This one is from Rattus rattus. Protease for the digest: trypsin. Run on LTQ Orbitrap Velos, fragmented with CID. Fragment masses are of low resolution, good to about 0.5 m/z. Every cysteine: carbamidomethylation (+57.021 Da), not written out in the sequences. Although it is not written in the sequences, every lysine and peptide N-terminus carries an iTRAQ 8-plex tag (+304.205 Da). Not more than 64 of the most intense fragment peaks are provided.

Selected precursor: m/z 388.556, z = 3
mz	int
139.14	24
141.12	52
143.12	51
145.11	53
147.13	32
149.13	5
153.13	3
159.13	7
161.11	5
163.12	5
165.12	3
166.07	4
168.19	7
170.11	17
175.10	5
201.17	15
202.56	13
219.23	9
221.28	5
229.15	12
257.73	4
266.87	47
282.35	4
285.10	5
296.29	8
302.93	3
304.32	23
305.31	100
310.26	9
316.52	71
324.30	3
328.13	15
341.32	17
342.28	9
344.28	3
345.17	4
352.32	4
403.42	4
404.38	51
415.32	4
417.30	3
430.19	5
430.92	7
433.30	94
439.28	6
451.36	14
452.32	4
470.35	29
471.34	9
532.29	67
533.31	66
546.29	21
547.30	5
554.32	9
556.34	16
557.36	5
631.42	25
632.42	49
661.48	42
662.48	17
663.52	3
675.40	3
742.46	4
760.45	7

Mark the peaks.
175.10 y1, 304.32 y2, 433.30 y3, 532.29 y4, 266.87 y4^2+, 631.42 y5, 316.52 y5^2+, 760.45 y6, 404.38 b1, 632.42 b3, 430.92 b5^2+, 415.32 y3-H2O, 742.46 y6-H2O

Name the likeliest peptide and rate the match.
VEVVEER
Confidence: 98%

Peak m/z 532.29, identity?
Peak at m/z 532.29, assigned y4: the last 4 residues (VEER), charge 1+.

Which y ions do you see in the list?
y1, y2, y3, y4, y5 and y6.